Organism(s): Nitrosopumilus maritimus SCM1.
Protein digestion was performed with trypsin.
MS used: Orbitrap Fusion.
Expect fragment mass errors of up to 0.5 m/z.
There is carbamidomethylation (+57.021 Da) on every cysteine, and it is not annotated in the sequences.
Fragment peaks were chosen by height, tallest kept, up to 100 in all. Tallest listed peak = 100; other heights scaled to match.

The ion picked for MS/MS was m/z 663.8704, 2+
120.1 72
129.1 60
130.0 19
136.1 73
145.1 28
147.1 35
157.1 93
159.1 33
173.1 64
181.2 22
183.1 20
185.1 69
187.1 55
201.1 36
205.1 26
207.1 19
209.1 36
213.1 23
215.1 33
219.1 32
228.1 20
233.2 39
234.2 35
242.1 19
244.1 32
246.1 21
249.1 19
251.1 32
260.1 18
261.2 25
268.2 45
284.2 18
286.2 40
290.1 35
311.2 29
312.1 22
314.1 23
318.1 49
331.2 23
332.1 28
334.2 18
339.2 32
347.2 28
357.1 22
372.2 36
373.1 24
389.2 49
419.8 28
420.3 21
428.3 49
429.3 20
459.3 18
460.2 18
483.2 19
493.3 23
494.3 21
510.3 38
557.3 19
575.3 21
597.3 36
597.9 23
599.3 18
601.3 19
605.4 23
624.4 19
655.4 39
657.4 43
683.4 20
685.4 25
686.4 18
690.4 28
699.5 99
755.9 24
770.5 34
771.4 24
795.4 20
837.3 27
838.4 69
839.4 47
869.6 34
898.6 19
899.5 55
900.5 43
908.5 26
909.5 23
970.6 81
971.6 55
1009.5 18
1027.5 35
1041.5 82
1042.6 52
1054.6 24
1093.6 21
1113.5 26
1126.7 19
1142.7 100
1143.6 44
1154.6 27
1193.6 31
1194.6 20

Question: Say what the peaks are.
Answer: 147.1 y1 +K, 347.2 y3 +LS, 510.3 y4 +Y, 657.4 y5 +F, 770.5 y6 +I, 899.5 y7 +E, 970.6 y8 +A, 1041.5 y9 +A, 1142.7 y10 +T, 185.1 b2 +AL, 286.2 b3 +T, 428.3 b5 +AA, 557.3 b6 +E, 1093.6 b10, 493.3 y4-NH3, 268.2 b3-H2O, 339.2 b4-H2O, 157.1 a2, 120.1 F immonium, 136.1 Y immonium, 971.6 y8 isotope, 1042.6 y9 isotope, 1143.6 y10 isotope

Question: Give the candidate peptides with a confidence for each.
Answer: ALTAAEIFYLSK, high

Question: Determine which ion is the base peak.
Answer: m/z 1142.7 = y10; the last 10 residues (TAAEIFYLSK), charge 1+.

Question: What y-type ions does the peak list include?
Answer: y1, y3, y4, y5, y6, y7, y8, y9 and y10.

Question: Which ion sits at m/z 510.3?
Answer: m/z: 510.3 | Ion: y4 | Description: the last 4 residues (YLSK), charge 1+

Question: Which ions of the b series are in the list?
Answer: b2, b3, b5, b6 and b10.